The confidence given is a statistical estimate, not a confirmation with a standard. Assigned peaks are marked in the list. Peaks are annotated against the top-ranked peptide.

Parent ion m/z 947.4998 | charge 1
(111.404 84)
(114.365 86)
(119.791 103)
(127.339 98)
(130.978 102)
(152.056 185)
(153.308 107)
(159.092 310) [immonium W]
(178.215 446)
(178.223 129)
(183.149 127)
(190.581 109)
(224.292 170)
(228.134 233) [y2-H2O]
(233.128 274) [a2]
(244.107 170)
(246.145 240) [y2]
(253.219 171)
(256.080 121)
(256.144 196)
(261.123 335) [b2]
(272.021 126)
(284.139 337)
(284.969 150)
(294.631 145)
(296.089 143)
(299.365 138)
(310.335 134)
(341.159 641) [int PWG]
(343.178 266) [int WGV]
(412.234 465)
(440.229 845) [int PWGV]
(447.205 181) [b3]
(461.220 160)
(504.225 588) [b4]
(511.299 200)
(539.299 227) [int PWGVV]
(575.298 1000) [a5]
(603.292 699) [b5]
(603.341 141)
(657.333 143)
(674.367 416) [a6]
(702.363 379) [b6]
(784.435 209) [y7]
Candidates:
#1 YPWGVVQV (very high, 99%)
PTMs: none | Molecular formula: C47H66N10O11 | Monoisotopic mass: 946.4913 Da | Matched intensity: 59% | Cleavages seen: 6 of 7

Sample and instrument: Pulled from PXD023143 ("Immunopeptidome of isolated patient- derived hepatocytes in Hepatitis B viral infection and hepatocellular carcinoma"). Sample species: Homo sapiens. Sample details: extract: HLA-I bound peptides (immunoprecipitation). Protease treatment was omitted before the peptides were measured. Note that the data were acquired on Orbitrap Fusion Lumos with HCD fragmentation.